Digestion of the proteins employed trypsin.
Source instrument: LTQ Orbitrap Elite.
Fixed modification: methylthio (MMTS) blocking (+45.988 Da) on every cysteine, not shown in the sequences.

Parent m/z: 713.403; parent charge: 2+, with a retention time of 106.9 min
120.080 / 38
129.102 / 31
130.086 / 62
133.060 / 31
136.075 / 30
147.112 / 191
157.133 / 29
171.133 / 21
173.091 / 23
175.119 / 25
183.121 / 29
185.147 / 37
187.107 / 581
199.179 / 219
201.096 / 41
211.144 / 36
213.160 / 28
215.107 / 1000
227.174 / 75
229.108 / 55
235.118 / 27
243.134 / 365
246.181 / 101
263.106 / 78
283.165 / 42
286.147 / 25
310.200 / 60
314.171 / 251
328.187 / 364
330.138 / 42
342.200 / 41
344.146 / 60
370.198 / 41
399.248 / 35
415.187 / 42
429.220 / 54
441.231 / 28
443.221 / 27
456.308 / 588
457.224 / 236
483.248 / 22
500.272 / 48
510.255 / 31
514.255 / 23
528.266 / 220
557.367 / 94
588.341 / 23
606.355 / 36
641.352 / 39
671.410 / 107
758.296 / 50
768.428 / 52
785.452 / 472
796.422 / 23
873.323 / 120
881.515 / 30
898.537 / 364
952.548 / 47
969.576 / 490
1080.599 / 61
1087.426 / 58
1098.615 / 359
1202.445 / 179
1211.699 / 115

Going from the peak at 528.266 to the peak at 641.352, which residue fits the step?
Taking the difference yields 113.086, in agreement with leucine or isoleucine (L/I), residue mass 113.084.

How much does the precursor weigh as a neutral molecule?
First m/z − 1.00728, then × 2: 1424.791 Da.

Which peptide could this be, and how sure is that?
1) DVLEAINNTPLVK | 0.99

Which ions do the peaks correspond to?
a2	187.11
y9	969.58
y7	785.45
int. LE	243.13
b3	328.19
y8	898.54
y10	1098.62
int. LEA	314.17
b5	528.27
y1	147.11
y11	1211.70
y6	671.41
y2	246.18
y5	557.37
y1-NH3	130.09
y10-H2O	1080.60
y7-NH3	768.43
a5	500.27
y9-NH3	952.55
int. VLE	342.20
b6	641.35
int. PL	211.14
y11++	606.36
y1-H2O	129.10
b5-H2O	510.26
y8-NH3	881.52
int. VL	213.16

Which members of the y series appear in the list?
y1, y2, y5, y6, y7, y8, y9, y10 and y11.

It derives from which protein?
cystathionine beta-synthase (HPBE_LOCUS9388, A0A3P7YT43), residues 117 to 129.